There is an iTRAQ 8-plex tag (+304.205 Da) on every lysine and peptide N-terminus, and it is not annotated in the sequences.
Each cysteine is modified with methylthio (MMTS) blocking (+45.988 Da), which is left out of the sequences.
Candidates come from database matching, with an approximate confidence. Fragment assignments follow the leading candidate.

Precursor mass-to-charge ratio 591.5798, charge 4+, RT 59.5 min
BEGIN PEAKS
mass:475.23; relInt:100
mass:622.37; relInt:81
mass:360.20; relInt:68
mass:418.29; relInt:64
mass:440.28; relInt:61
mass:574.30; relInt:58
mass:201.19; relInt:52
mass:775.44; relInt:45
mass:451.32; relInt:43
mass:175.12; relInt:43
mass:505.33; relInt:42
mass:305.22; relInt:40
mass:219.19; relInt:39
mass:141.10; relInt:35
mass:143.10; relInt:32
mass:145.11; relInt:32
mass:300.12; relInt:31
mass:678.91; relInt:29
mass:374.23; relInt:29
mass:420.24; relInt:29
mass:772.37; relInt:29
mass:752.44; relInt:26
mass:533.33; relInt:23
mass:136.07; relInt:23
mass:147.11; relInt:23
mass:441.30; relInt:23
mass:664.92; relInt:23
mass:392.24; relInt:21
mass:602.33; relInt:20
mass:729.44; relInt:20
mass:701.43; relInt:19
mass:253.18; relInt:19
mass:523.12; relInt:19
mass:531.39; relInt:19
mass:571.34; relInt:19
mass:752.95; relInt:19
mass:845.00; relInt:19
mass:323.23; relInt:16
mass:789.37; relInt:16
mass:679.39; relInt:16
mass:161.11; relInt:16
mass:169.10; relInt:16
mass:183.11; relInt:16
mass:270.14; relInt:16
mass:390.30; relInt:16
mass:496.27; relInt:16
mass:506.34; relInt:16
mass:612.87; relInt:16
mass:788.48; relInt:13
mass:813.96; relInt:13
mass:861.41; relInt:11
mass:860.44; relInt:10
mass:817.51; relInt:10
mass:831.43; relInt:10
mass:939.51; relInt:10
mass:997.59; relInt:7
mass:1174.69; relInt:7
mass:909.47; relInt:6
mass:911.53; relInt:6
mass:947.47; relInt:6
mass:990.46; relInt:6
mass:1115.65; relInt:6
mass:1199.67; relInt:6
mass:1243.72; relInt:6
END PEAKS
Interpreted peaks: 175.12 [y1]; 360.20 [y3]; 390.30 [a1]; 418.29 [b1]; 475.23 [y4]; 531.39 [b2]; 574.30 [y5]; 622.37 [b8^2]; 678.91 [b9^2]; 752.44 [b10^2]; 772.37 [y7-NH3]; 775.44 [b4]; 789.37 [y7]; 845.00 [b12^2]; 990.46 [y9-NH3]; 1243.72 [b8]
Plausible peptides:
#1 IIEDLRAQIFANTVDNAR: 0.99
Elemental formula: C96[13C]7H171N30[15N]O32 | Calculated monoisotopic mass: 2362.2912 Da | Precursor error: -0.5 ppm | Share of listed intensity explained: 39% | Bonds covered: 12 of 17 | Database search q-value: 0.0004 | Protein: Keratin, type I cytoskeletal 18 (KRT18, P05783) | Protein positions: 132-149 | Taxon: Homo sapiens | Precursor neutral mass: 2362.290 Da | Order not fixed by the main ion series: E3-D4, L5-Q8, N16-A17

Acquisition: Species: Homo sapiens. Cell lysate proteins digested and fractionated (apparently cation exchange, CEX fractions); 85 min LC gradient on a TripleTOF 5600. Sample conditions: strain: Calu-3; material: cells. Proteolysis: trypsin. Which instrument? TripleTOF 5600.